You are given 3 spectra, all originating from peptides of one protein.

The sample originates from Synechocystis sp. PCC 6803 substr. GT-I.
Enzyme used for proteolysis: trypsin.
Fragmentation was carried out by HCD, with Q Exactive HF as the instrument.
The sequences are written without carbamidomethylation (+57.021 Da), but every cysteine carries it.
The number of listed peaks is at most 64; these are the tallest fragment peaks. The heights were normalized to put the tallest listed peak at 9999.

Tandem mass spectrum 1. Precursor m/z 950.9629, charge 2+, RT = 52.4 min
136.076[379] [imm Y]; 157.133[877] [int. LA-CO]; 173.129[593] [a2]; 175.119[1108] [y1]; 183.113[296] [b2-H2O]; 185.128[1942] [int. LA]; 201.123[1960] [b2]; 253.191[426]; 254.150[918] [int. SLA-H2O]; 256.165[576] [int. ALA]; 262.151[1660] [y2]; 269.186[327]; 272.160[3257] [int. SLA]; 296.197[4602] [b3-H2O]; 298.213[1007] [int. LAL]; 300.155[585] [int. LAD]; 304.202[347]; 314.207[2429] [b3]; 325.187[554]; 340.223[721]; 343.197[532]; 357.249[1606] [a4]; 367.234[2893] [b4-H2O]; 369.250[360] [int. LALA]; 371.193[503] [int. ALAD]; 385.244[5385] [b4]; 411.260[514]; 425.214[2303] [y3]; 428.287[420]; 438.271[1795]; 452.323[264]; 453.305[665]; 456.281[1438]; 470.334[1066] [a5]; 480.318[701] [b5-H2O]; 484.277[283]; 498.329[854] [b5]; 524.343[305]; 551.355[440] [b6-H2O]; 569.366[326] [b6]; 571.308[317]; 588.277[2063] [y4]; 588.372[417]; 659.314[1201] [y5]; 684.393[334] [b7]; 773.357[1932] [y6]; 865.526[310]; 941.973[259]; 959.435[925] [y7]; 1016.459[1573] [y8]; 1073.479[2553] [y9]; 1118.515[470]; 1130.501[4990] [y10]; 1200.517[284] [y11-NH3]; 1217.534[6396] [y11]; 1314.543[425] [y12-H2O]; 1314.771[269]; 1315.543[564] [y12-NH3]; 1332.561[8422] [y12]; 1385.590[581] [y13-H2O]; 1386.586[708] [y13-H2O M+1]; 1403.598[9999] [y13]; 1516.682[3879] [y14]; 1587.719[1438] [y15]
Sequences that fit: {"LSLALADSGGGWNAYYSR": 0.99}

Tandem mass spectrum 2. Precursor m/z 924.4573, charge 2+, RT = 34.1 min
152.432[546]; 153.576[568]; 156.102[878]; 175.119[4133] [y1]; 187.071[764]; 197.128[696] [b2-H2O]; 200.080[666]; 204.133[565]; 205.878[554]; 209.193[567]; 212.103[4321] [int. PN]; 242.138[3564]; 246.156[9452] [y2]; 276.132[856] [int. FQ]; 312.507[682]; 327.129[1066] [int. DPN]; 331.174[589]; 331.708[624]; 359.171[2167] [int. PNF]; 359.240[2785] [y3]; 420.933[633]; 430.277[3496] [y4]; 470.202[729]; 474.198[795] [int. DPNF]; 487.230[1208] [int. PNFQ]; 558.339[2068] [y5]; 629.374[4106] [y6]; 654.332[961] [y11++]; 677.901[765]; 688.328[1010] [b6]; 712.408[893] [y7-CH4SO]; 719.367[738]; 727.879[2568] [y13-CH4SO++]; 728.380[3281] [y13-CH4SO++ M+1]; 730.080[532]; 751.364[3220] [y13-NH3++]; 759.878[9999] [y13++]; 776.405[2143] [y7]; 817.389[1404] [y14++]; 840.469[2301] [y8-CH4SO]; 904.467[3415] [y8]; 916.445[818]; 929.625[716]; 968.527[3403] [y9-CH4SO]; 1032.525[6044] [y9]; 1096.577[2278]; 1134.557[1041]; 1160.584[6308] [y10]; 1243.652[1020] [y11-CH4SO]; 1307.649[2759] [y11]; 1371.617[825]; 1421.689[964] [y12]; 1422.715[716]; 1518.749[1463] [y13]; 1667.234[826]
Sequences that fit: {"LTDPNFQQQM(ox)AQAIAR": 0.99}

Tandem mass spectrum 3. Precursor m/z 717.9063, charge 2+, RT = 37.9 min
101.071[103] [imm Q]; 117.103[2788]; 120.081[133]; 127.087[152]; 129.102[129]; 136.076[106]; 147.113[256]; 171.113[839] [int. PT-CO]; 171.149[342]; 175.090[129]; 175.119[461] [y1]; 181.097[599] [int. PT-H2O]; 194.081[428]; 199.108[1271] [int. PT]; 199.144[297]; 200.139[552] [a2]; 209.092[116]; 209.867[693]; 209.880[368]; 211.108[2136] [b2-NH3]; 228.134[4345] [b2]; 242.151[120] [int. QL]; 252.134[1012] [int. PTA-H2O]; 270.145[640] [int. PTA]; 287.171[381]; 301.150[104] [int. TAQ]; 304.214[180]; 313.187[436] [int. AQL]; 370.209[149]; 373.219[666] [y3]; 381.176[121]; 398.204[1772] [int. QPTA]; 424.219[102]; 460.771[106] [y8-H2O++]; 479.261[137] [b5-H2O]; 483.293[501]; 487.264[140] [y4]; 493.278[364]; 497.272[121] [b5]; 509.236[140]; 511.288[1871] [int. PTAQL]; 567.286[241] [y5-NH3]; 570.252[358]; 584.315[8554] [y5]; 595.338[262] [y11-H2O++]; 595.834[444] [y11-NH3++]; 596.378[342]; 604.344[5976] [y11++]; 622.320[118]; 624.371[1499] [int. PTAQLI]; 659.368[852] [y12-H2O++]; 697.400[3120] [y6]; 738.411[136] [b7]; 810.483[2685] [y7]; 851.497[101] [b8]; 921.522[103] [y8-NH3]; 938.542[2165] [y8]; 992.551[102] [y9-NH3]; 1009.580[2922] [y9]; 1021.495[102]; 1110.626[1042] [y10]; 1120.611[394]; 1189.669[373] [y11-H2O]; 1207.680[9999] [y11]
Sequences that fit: {"VQPTAQLIPNPTR": 0.99}

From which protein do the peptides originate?
N-acetylmuramoyl-L-alanine amidase (amiA, P73736).

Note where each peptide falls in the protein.
VQPTAQLIPNPTR (46-58), LSLALADSGGGWNAYYSR (236-253), LTDPNFQQQMAQAIAR (625-640).

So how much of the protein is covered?
The sequence coverage is 47 of 649 residues, equal to 7%.